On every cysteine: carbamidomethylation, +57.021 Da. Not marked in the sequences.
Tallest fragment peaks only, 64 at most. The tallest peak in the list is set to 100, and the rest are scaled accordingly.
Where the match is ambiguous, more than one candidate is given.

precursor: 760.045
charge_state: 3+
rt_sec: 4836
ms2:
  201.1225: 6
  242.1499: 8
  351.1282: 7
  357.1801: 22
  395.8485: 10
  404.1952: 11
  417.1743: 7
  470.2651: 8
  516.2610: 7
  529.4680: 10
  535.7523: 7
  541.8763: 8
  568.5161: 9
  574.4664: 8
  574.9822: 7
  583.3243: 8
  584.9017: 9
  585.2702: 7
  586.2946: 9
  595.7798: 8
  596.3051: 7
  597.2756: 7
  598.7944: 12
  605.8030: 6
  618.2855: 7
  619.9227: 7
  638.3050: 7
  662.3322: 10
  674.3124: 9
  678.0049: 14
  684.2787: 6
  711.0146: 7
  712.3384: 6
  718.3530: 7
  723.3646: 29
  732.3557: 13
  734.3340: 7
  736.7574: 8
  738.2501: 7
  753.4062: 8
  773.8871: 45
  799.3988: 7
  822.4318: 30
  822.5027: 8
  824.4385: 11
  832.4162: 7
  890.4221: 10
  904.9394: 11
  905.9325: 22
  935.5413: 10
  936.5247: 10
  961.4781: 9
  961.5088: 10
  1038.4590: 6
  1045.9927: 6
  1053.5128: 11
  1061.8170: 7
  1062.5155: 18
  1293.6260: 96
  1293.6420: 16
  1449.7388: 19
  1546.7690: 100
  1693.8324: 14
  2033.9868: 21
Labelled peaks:
m/z 404.20: y3+ +CPK
m/z 598.79: y11++
m/z 1293.63: y12+ +P
m/z 1449.74: y14+ +GV
m/z 1546.77: y15+ +P
m/z 773.89: y15++
m/z 1693.83: y16+ +F
m/z 904.94: y17++ +D
m/z 961.48: y18++ +L
m/z 357.18: b3+ +DIQ
m/z 470.27: b4+ +L
m/z 732.36: b6+ +DF
m/z 638.31: y12-H2O++
m/z 201.12: a2+
m/z 242.15: int. IQ
m/z 417.17: int. DFPG
Hits: {"DIQLDFPGVPGHLDAAVECPK": "90%"}
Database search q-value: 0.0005 | Protein match: Hemopexin (hpxb, A0A674EBN8) | Precursor neutral mass: 2277.113 Da | Order not fixed by the main ion series: D1-Q3, G8-V9, G11-E18, C19-K21

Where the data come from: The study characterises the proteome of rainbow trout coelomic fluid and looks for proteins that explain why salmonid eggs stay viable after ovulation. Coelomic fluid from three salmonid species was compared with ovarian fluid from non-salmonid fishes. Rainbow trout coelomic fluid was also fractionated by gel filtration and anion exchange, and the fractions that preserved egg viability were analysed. The proteins were cleaved with trypsin. Source instrument: timsTOF Pro.